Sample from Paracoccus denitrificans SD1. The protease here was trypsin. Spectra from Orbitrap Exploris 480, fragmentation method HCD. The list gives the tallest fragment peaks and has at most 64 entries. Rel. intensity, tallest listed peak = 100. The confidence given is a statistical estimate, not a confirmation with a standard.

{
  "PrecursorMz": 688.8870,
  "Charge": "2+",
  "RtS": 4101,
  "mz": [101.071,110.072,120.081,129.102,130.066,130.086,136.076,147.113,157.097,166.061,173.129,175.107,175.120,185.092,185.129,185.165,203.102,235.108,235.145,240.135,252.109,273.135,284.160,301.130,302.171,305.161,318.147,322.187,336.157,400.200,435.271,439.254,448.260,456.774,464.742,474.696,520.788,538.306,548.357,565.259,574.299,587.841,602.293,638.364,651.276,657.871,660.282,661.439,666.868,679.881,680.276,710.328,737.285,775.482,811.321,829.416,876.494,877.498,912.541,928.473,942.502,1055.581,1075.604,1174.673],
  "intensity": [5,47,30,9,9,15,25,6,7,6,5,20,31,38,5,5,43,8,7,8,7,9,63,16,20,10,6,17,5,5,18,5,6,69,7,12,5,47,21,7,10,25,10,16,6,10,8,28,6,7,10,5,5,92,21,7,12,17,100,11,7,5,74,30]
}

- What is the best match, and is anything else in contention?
  TTVYHNLLIFR (0.99)

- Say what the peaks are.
  y(1) at 175.120, y(2) at 322.187, y(3) at 435.271, y(4) at 548.357, y(5) at 661.439, y(6) at 775.482, y(7) at 912.541, y(7)++ at 456.774, y(8) at 1075.604, y(8)++ at 538.306, y(9) at 1174.673, y(9)++ at 587.841, y(10)++ at 638.364, b(2) at 203.102, b(3) at 302.171, b(5) at 602.293, b(7) at 829.416, b(8) at 942.502, b(9) at 1055.581, y(2)-NH3 at 305.161, y(7)-NH3++ at 448.260, b(2)-H2O at 185.092, b(3)-H2O at 284.160, a(2) at 175.107, a(5) at 574.299, parent-H2O++ at 679.881, internal HN at 252.109, internal YH-CO at 273.135, internal YH at 301.130, internal VYH at 400.200, imm. H at 110.072, imm. F at 120.081, imm. Y at 136.076